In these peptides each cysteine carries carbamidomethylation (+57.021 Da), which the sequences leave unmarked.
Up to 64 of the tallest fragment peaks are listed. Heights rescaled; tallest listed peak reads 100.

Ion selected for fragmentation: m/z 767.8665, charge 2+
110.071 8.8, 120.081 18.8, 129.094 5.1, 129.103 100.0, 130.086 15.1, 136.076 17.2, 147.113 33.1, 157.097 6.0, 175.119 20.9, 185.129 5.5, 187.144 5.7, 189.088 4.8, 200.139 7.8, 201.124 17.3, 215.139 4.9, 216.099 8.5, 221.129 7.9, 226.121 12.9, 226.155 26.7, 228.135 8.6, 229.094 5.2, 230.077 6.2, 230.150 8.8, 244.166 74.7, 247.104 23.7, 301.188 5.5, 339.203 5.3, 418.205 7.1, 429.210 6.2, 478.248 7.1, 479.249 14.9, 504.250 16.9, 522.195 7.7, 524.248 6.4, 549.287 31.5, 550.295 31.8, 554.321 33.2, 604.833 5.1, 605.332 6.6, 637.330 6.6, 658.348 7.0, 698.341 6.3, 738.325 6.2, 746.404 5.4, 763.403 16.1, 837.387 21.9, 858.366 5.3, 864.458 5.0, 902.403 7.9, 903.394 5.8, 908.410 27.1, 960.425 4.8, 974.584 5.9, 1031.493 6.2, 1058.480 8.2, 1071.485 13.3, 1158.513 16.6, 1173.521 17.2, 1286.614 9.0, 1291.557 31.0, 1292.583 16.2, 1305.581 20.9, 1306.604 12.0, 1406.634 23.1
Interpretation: KTFSYAGFEMQ[Deamidated]PK (confident)
Chemical formula: C71H103N15O21S
Calculated monoisotopic mass: 1533.7174 Da
Share of listed intensity explained: 51%
Backbone bonds with an ion: 9 of 12
Protein match: T-complex protein 1 subunit eta (CCT7, Q99832)
Measured neutral mass: 1533.718 Da
Identified fragments: 147.113 (y1), 244.166 (y2), 504.250 (y4), 837.387 (y7), 908.410 (y8), 1071.485 (y9), 1158.513 (y10), 1305.581 (y11), 1406.634 (y12), 230.150 (b2), 698.341 (b6), 1031.493 (b9), 1291.557 (b11), 129.103 (y1-H2O), 130.086 (y1-NH3), 226.155 (y2-H2O), 120.081 (F immonium), 136.076 (Y immonium)

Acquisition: Source species: Homo sapiens. Enzyme used for proteolysis: trypsin. Precursor fragmentation: HCD.